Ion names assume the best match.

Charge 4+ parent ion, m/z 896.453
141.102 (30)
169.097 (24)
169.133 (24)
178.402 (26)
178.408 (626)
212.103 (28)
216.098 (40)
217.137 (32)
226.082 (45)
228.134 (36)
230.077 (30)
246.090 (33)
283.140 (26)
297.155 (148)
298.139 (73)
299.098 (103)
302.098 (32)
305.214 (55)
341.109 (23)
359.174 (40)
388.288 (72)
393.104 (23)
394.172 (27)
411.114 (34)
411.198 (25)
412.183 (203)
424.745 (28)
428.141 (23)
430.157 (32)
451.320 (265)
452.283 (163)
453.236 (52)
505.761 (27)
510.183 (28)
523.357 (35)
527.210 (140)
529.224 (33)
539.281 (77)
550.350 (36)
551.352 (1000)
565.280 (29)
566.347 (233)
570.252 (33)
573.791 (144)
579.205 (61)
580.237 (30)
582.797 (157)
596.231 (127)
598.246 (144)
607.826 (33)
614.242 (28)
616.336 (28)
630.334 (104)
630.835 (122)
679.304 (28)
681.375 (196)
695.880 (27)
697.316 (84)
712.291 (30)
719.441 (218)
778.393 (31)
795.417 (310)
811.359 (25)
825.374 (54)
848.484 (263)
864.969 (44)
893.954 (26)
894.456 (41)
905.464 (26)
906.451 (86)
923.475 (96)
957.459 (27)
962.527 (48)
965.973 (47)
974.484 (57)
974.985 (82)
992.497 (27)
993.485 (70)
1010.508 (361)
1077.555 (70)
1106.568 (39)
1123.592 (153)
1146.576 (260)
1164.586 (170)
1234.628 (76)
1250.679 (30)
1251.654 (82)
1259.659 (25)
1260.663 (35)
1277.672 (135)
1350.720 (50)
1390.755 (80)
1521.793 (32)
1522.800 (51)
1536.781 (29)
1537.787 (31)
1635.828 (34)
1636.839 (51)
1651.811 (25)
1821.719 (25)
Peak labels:
551.352 b2
1010.508 y6
795.417 y4
451.320 y1
848.484 b5
1146.576 b8-H2O
566.347 y2
719.441 b4
412.183 int PAEN
681.375 y3
1164.586 b8
452.283 b1
1123.592 y7
297.155 int PAQ
598.246 int PAQDGE
527.210 int PAEND
1277.672 b9
923.475 y5
906.451 y5-NH3
974.985 y15^2+ iso1
1251.654 y8
1390.755 b10
1234.628 y8-NH3
298.139 int PAE
993.485 y6-NH3
1077.555 b7
974.484 y15^2+
305.214 intact tag
453.236 y5-H2O^2+
1636.839 b12 iso1
1522.800 b11 iso1
1350.720 y9
962.527 b6
965.973 y15-NH3^2+
216.098 int SQ
359.174 int LMN
1106.568 y7-NH3
228.134 int VQ
1260.663 b9-H2O iso1
523.357 a2
1635.828 b12
246.090 int MN
1521.793 b11
302.098 int DGE
430.157 int AEND
1537.787 y11 iso1
778.393 y4-NH3
141.102 int PA-CO
230.077 int ND
1536.781 y11
614.242 int PAENDS
212.103 int NP
505.761 y6^2+
992.497 y6-H2O
283.140 int NPA
905.464 y5-H2O
1259.659 b9-H2O
411.198 int NPAQ
1651.811 y12
169.097 int PA
Top hit: (tmtpro)-FVPAENDSILMNPAQDGEVQLSQNDDK(tmtpro)
Confidence: very strong, 99%
Chemical formula: C141[13C]14H246N36[15N]4O54S
Calculated monoisotopic mass: 3581.7805 Da
Bond coverage: 22 of 26
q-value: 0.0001
Organism: Homo sapiens
Measured neutral mass: 3581.783 Da
Residues whose order the peaks leave open: P3-A4, P13-Q15, G17-E18

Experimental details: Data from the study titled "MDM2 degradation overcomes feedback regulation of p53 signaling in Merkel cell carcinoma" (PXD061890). Origin (species): Homo sapiens. The peptides come from proteins digested with trypsin. The measurements used Orbitrap Fusion Lumos as the mass spectrometer and HCD for fragmentation.